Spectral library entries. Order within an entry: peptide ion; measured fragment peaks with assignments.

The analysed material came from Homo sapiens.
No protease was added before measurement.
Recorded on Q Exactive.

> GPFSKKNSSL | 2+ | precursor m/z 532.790
<peaks>
127.087;9 a2
155.081;11 b2
219.133;4 y2
269.161;6
302.150;3 b3
458.733;2 b9-NH3++
467.242;3 b9++
467.763;3
476.247;10
476.760;4
523.286;2
545.306;2
548.304;5 y5
632.331;3
660.421;4
676.398;4 y6
699.389;2
745.416;3 y7-H2O
746.400;2 y7-NH3
751.355;3
761.388;2
763.429;17 y7
769.479;4
779.403;3
797.480;20
835.502;3
846.439;2 b8
876.451;2
879.420;4
887.471;2
897.450;3
910.497;17 y8
926.513;6
976.467;5
1007.547;9 y9
1011.513;2
1028.552;5
1029.532;2
1046.556;18
1064.565;100 prec
</peaks>
Match probability: 99%

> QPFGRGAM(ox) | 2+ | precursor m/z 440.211
<peaks>
120.076;14
132.102;3
166.053;14 y1
180.113;6
181.097;13
208.108;12 b2-H2O
209.092;18 b2-NH3
237.090;2 y2
334.686;2
357.195;2
390.694;2
399.704;5
403.238;4
403.572;2
426.257;2
443.236;13 y5-CH4SO
450.213;2 y4
486.793;2
507.232;36 y5
569.284;6 b5-NH3
572.834;2
586.831;2
590.305;31 y6-CH4SO
608.297;2
626.303;9 b6-NH3
636.288;5
654.301;56 y6
669.341;14
679.335;3
687.350;1
696.354;3 b7-H2O
697.342;18 b7-NH3
714.370;13 b7
751.351;8 y7
770.378;4
797.403;100
843.393;11
861.402;94
1086.631;10
1159.674;6
</peaks>
Match probability: 98%

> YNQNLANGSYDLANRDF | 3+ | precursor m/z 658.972
<peaks>
120.079;36 immonium F
129.102;40
132.102;13
136.062;15
136.076;100 immonium Y
140.456;6
140.469;7
140.499;6
152.057;12
159.075;7
166.053;9
166.086;24 y1
182.080;18
244.128;15
274.090;8
281.113;7 y2
292.101;7
342.768;7
344.157;8
348.689;8
461.239;15
470.234;10 int NQNL
535.286;8
551.258;40 y4
584.104;9
593.306;9
616.253;9
622.293;87 y5
633.305;11 b5
735.379;52 y6
850.403;53 y7
1013.464;29 y8
1125.515;9
1197.645;9
1484.892;11
</peaks>
Match probability: 99%

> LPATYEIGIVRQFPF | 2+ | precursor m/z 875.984
<peaks>
169.097;7 int PA
183.149;11 a2
211.144;15 b2
252.134;10 int PAT-H2O
263.139;34 y2
270.145;11 int PAT
282.181;9 b3
365.218;8 b4-H2O
383.229;9 b4
433.209;5 int PATY
518.295;6
562.251;17 int PATYE
647.339;6 a6
657.319;5 b6-H2O
675.335;22 b6
694.368;16 y5
760.423;5 a7
762.388;6
788.417;5 b7
793.434;27 y6
845.440;7 b8
906.520;16 y7
963.541;100 y8
1076.625;67 y9
1187.654;5 y10-H2O
1205.669;62 y10
1207.665;8
1213.687;8 b11
1228.674;7
1341.762;12 b12
1368.731;68 y11
1375.737;10
1460.832;31 a13
1469.776;66 y12
1488.819;40 b13
1540.816;63 y13
1619.861;11 y14-H2O
1637.878;18 y14
1732.942;6
1750.962;10 prec
</peaks>
Match probability: 99%